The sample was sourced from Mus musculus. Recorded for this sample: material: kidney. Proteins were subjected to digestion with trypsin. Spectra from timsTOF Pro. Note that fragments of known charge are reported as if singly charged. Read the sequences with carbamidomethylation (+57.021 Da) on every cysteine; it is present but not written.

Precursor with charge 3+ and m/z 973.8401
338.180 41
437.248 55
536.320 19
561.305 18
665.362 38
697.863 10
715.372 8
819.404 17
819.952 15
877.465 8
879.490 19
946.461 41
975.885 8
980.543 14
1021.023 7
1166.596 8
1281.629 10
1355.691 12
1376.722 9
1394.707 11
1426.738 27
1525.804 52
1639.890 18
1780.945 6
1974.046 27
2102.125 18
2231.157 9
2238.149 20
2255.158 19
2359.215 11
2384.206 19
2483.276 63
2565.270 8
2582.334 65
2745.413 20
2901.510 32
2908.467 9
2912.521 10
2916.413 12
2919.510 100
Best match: ASAFALQEQPVVNAVIDDATK(+86.04)EVVYR [very likely]
Chemical formula: C130H207N33O43; Monoisotopic mass: 2918.5026 Da; Precursor mass error: -1.4 ppm; Protein: Dihydrolipoyllysine-residue succinyltransferase component of 2-oxoglutarate dehydrogenase complex, mitochondrial (Dlst, Q9D2G2); Measured neutral mass: 2918.498 Da; Order not fixed by the main ion series: A1-L6, P10-N13, D18-A19
Fragment annotation:
338.180 → y2
437.248 → y3
536.320 → y4
561.305 → b6
665.362 → y5
697.863 → y11^2
879.490 → y6
946.461 → b9
980.543 → y7
1166.596 → y9
1281.629 → y10
1355.691 → b13
1376.722 → y11-H2O
1394.707 → y11
1426.738 → b14
1525.804 → b15
1974.046 → y17
2102.125 → y18
2231.157 → y19
2238.149 → b21-NH3
2255.158 → b21
2359.215 → y20
2384.206 → b22
2483.276 → b23
2565.270 → b24-NH3
2582.334 → b24
2745.413 → b25
2919.510 → p